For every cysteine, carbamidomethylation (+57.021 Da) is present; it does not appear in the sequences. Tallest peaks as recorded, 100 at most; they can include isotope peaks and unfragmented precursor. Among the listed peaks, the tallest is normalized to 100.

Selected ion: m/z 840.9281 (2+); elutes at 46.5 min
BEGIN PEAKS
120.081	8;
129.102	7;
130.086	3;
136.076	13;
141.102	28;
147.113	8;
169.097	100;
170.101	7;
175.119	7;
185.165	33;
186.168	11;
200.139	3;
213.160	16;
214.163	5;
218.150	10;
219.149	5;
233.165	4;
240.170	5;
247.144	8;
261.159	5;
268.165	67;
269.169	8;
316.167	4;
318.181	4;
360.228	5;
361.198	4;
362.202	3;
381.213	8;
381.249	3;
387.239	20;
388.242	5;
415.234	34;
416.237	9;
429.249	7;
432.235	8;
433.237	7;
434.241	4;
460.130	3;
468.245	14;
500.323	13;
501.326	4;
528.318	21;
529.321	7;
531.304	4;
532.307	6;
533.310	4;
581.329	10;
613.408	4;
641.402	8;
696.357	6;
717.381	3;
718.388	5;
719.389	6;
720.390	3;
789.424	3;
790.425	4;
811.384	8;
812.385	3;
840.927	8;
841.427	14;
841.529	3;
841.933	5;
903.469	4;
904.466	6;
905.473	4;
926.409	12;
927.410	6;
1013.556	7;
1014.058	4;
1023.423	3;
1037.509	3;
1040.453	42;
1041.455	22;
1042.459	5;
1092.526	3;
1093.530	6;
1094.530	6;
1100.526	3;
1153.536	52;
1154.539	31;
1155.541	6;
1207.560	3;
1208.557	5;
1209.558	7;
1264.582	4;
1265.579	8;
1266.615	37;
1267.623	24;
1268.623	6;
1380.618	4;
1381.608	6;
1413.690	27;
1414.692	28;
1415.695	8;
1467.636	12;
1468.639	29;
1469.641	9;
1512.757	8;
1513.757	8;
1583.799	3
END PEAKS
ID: PAVFLLNDDDLSYAK
How sure: 0.99
Modified residues: none
Chemical formula: C77H117N17O25
Calculated mass: 1679.8407 Da
Precursor mass error: +0.6 ppm
Intensity explained: 75%
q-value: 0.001
From protein: Aminopeptidase N (pepN, A0AB37XBI8)
Location: 532-546
Organism: Streptomyces albidoflavus
Order not shown by the fragments: none
Fragment matches:
* 169.097 = b(2)
* 268.165 = b(3)
* 1153.536 = y(10)
* 1040.453 = y(9)
* 1266.615 = y(11)
* 415.234 = b(4)
* 1154.539 = y(10) isotope
* 141.102 = a(2)
* 1414.692 = y(12) isotope
* 1413.690 = y(12)
* 1267.623 = y(11) isotope
* 1041.455 = y(9) isotope
* 528.318 = b(5)
* 387.239 = a(4)
* 468.245 = y(4)
* 841.427 = precursor²⁺ isotope
* 500.323 = a(5)
* 136.076 = Y immonium
* 926.409 = y(8)
* 581.329 = y(5)
* 218.150 = y(2)
* 416.237 = b(4) isotope
* 641.402 = b(6)
* 811.384 = y(7)
* 1415.695 = y(12) 2nd isotope
* 381.213 = y(3)
* 120.081 = F immonium
* 247.144 = int VF
* 840.927 = precursor²⁺
* 269.169 = b(3) isotope
* 147.113 = y(1)
* 1512.757 = y(13)
* 1513.757 = y(13) isotope
* 170.101 = b(2) isotope
* 129.102 = y(1)-H2O
* 529.321 = b(5) isotope
* 1155.541 = y(10) 2nd isotope
* 696.357 = y(6)
* 927.410 = y(8) isotope
* 1268.623 = y(11) 2nd isotope
* 261.159 = int FL
* 360.228 = int VFL
* 841.933 = precursor²⁺ 2nd isotope
* 1042.459 = y(9) 2nd isotope
* 219.149 = int VF-CO
* 240.170 = a(3)
* 388.242 = a(4) isotope
* 233.165 = int FL-CO
* 501.326 = a(5) isotope
* 318.181 = int AVF
* 613.408 = a(6)
* 200.139 = y(2)-H2O
* 1023.423 = y(9)-NH3
* 1100.526 = b(10)
* 460.130 = int NDDD
* 812.385 = y(7) isotope
* 1583.799 = y(14)
* 130.086 = y(1)-NH3

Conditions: enzyme=trypsin. MS/MS on Orbitrap Exploris 480, fragmentation by HCD.